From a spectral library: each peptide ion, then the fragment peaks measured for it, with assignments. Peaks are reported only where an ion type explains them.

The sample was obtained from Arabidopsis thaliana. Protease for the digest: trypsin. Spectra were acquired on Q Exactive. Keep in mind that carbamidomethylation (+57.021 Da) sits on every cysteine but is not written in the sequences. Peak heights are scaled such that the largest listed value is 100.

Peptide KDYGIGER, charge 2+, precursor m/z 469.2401
84.045	9	immonium E-H2O
84.081	100	immonium K-NH3
86.097	25	immonium L/I
101.108	6	a1
102.055	6	immonium E
136.076	11	immonium Y
175.119	20	y1
226.118	11	b2-H2O
227.103	9	b2-NH3
244.129	7	b2
339.166	5	y6-NH3 2+
344.159	5	y3-NH3
361.185	11	y3
389.182	5	b3-H2O
460.728	11	precursor-NH3 2+
531.288	21	y5
694.350	38	y6
809.377	35	y7
Confidence: 99%

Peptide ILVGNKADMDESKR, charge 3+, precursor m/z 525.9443
175.118	48	y1
199.180	78	a2
227.175	35	b2
519.288	24	y4
540.262	25	y9 2+
597.284	30	y10 2+
617.275	26	y11-NH3 2+
625.794	52	y11 2+
666.815	20	y12-NH3 2+
675.323	100	y12 2+
731.870	38	y13 2+
765.360	24	y6
880.385	27	y7
951.418	68	y8
Confidence: 99%